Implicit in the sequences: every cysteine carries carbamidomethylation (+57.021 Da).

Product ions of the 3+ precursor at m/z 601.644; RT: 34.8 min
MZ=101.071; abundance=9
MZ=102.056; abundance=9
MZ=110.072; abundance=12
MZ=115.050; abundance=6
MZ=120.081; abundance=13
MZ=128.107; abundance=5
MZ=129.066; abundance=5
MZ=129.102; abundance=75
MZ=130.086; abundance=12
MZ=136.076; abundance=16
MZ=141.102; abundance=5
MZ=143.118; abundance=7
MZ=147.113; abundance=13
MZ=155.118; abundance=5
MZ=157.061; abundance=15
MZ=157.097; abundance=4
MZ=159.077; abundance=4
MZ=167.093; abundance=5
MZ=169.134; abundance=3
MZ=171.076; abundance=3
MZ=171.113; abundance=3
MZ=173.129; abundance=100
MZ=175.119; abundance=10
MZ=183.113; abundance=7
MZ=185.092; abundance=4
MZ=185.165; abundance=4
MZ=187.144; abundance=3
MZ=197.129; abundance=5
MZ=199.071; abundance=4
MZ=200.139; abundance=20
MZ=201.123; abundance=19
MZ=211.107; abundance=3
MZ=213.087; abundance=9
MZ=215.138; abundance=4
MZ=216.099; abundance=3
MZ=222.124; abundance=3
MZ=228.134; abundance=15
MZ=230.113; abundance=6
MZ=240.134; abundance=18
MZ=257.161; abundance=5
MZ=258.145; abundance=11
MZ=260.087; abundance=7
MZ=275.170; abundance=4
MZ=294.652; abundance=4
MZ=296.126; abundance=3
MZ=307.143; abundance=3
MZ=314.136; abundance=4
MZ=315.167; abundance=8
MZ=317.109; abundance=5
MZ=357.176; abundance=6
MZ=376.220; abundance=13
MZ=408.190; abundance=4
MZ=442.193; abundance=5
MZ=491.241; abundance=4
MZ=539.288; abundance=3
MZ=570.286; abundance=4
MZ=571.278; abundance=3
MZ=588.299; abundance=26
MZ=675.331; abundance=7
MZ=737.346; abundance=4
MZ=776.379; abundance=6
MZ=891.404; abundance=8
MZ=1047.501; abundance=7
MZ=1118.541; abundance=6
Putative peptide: SLNLEKAGVDTSPDTQK (0.99)
Intensity explained: 71%
Cleavages seen: 12 of 16
Protein's organism: Homo sapiens
Neutral mass: 1801.910 Da
Assigned peaks:
173.129,a2
129.102,y1-H2O
588.299,y5
200.139,int KA
201.123,b2
228.134,int LN
147.113,y1
376.220,y3
130.086,y1-NH3
258.145,y2-NH3
213.087,int PD
101.071,imm. Q
102.056,imm. E
315.167,b3
891.404,y8
1047.501,y10
183.113,b2-H2O
675.331,y6
357.176,int NLE
776.379,y7
1118.541,y11
230.113,int TQ
442.193,int PDTQ
129.066,int AG
257.161,y2-H2O
185.092,int SP
570.286,y5-H2O
294.652,y5++
275.170,y2
491.241,y4
157.097,int GV
314.136,int PDT
296.126,int PDT-H2O
539.288,b5-H2O
571.278,y5-NH3

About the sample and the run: The sample is from Homo sapiens. Conditions of this sample: strain: HUVEC (primary human umbilical vein endothelial cells); material: endothelial cells; extract: cytoplasmic protein fraction; treatment: untreated control; method: Q Exactive, data-dependent acquisition, label-free. Proteins were digested with trypsin. Fragmentation method: HCD.